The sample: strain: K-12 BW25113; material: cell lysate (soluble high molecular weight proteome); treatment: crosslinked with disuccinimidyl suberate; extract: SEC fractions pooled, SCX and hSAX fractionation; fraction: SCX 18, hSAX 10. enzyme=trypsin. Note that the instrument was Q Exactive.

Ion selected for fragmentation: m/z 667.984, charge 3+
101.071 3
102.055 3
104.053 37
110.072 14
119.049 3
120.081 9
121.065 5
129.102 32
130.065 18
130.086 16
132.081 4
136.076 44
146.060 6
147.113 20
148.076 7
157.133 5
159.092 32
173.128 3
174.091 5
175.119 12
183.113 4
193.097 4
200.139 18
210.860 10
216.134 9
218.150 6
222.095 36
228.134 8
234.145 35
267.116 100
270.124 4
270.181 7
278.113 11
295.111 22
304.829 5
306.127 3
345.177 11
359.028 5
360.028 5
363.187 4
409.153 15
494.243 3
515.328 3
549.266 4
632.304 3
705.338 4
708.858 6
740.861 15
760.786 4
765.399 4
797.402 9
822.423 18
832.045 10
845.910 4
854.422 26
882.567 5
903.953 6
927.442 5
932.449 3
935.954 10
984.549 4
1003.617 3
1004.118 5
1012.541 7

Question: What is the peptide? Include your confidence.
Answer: MYNIADRLETVM[+15.9949]WESK
Probability: 99%
Also possible: n/a

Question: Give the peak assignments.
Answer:
102.055 imm(E)
104.053 imm(M)
129.102 y1-H2O
130.086 y1-NH3
136.076 imm(Y)
147.113 y1
159.092 imm(W)
200.139 int. NI-CO
216.134 y2-H2O
228.134 int. NI
234.145 y2
267.116 a2
278.113 int. YN
295.111 b2
345.177 y3-H2O
363.187 y3
409.153 b3
549.266 y4
632.304 y5-CH4SO
705.338 y11++
708.858 y12-CH4SO++
740.861 y12++
765.399 y13-CH4SO++
797.402 y13++
822.423 y14-CH4SO++
845.910 y14-NH3++
854.422 y14++
903.953 y15-CH4SO++
927.442 y15-NH3++
935.954 y15++

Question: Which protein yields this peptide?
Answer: 2-methylcitrate synthase (prpC, P31660), residues 303 to 318.

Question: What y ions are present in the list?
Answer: y1, y2, y3, y4, y11, y12, y13, y14 and y15.